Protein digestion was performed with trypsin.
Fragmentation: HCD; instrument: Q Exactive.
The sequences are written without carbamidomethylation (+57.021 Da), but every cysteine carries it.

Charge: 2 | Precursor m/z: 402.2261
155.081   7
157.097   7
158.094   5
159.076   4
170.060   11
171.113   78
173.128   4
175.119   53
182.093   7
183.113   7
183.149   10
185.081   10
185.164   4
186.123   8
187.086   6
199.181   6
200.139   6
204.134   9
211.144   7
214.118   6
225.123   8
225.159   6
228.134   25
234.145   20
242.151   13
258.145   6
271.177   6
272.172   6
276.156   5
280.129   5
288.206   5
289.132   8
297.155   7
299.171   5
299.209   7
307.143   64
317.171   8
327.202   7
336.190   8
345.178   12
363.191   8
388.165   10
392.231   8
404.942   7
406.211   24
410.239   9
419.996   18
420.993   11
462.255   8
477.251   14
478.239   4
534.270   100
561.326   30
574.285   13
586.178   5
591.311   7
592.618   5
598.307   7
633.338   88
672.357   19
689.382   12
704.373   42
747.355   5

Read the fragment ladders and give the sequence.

Precursor (2+) at m/z 402.2261: neutral mass 802.438 Da.

y ions read from the C-terminal end; the starting point is water plus a proton (19.018):
y2 307.143: +288.125 = a gap that may be C(+57.02) + K (this step gives no order)
y3 406.211: +99.068 = V
y4 477.251: +71.040 = A
y5 534.270: +57.019 = G
y6 633.338: +99.068 = V
y7 704.373: +71.035 = A
From the end of the y ladder to the whole peptide (MH+): 99.07 = V

b series, N-terminal residue first, counted from a proton (1.007):
b2 171.113: +170.106 = a gap that may be A + V, or G + L/I (this step gives no order)
b? 327.202: +156.089 = a gap that may be R, or G + V (this step gives no order)

From these steps alone: VAVGAV[gap 288.125].

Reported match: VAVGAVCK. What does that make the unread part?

288.125 = C(cam)K (calculated 288.126)
Its calculated mass is 802.437 Da, and the precursor gives 802.438.

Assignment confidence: 99%
Peak identities: 534.270 y5+, 633.338 y6+, 171.113 b2+, 307.143 y2+, 704.373 y7+, 228.134 int. AVG, 406.211 y3+, 477.251 y4+, 388.165 int. GAVC, 289.132 y2-H2O+, 317.171 y6++, 157.097 int. VG, 299.209 a4+, 327.202 b4+, 299.171 int. AVGA